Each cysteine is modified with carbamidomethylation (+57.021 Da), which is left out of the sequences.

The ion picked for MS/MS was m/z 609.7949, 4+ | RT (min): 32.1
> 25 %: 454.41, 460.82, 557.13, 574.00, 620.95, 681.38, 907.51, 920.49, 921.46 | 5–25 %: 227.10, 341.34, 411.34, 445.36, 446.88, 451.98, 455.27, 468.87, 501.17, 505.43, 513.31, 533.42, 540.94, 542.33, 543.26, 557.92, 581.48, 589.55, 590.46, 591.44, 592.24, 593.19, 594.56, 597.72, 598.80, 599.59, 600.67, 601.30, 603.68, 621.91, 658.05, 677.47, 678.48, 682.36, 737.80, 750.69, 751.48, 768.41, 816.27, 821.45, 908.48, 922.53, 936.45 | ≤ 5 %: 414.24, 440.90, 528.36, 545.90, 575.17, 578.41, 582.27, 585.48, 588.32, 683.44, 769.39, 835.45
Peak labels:
227.10 → b(2)+
440.90 → y(7)++
451.98 → y(11)+++
468.87 → b(9)++
501.17 → y(12)+++
505.43 → y(8)++
540.94 → y(9)++
542.33 → b(10)++
557.13 → y(14)+++
598.80 → b(11)++
620.95 → y(10)++
677.47 → y(11)++
768.41 → b(7)+
769.39 → b(7)+ isotope
936.45 → b(9)+
First choice: LLTHSSEPAFLCAECGRGFQR
Reliability: almost certain, 99%
Modifications: only the fixed ones
Mass error: +1.3 ppm
Intensity explained: 26%
Bonds covered: 8 of 20
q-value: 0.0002
Specificity: one end was not made by the enzyme

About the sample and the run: Sample details: run type: standard; material: synthetic tryptic peptide pool. Fragmentation by CID; spectra measured on Orbitrap Fusion ETD. Fragment m/z values are accurate only to about 0.5. The peptides are synthetic standards.